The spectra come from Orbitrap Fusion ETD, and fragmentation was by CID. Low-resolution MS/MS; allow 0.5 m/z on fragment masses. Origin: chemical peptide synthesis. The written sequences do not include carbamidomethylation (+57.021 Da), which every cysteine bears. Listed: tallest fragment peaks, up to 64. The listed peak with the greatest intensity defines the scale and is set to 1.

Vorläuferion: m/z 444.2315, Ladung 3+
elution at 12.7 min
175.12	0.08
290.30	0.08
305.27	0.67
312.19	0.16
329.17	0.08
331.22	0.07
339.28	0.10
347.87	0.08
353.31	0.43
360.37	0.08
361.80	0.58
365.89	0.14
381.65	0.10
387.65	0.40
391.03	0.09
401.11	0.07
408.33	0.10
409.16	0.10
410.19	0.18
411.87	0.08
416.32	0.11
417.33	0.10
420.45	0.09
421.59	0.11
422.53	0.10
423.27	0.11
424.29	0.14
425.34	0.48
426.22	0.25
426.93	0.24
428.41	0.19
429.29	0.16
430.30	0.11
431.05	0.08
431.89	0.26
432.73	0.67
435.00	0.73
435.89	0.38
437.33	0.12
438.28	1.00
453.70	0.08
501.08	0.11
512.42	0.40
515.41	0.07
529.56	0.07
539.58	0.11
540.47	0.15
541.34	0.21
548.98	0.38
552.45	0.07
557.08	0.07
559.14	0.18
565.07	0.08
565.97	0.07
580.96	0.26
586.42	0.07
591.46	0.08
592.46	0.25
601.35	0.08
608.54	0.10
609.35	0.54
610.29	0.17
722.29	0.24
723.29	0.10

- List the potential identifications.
  #1 GLHHYNPSIHR - 99%

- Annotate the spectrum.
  {"175.12": "y1", "305.27": "y5++", "312.19": "y2", "361.80": "b6++", "387.65": "y9+++", "410.19": "b7++", "425.34": "y3", "438.28": "prec-H2O+++", "453.70": "b8++", "512.42": "y4 or y8++", "580.96": "y9++", "609.35": "y5", "610.29": "y5 isotope", "722.29": "b6"}

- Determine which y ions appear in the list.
  y1, y2, y3, y5 and y9.

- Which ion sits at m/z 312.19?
  m/z 312.19 corresponds to y2, i.e. the last 2 residues (HR), charge 1+.

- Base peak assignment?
  For m/z 438.28, the assignment is prec-H2O+++: the whole peptide after loss of water.

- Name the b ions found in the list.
  b6, b7 and b8.